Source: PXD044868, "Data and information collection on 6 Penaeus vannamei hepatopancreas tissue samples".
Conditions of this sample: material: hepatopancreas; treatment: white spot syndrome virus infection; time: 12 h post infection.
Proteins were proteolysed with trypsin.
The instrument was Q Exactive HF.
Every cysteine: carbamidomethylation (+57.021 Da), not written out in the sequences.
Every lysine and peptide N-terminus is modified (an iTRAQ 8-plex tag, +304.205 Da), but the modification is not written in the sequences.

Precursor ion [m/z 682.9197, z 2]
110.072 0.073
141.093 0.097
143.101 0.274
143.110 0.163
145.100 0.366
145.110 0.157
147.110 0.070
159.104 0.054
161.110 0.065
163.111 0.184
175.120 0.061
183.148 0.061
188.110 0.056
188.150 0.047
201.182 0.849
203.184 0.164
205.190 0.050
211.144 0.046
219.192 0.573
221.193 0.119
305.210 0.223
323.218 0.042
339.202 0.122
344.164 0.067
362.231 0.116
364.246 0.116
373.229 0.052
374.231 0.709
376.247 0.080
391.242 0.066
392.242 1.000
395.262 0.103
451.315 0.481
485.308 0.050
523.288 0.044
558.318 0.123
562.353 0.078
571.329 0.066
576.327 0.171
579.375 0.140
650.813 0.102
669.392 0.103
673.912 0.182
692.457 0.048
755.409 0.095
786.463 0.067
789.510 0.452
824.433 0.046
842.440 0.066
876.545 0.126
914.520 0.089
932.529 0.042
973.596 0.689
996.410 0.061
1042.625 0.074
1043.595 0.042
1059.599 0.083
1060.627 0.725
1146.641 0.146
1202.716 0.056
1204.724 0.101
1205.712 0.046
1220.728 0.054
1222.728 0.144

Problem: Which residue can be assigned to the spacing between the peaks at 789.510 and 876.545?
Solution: Difference 87.035, in line with serine (S) (residue mass 87.032).

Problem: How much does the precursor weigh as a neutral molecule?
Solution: Take the m/z, subtract 1.00728, multiply what remains by 2, and you get 1363.825 Da.

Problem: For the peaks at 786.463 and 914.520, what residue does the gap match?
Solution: The step is 128.057; glutamine (Q) has residue mass 128.059 and matches it.

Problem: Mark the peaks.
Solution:
305.210 tag ion
339.202 PLQ internal
364.246 a1
392.242 b1
395.262 y4(2+)
451.315 y1
523.288 PSPLQ internal
558.318 b3-H2O
562.353 y2-NH3
576.327 b3
579.375 y2
673.912 prec-H2O(2+)
692.457 y3
786.463 b5
789.510 y4
876.545 y5
914.520 b6
973.596 y6

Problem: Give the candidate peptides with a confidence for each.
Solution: SPSPLQK
Match probability: 0.99

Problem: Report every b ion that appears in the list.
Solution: b1, b3, b5 and b6.

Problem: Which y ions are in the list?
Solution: y1, y2, y3, y4, y5 and y6.

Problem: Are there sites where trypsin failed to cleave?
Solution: Count: 0.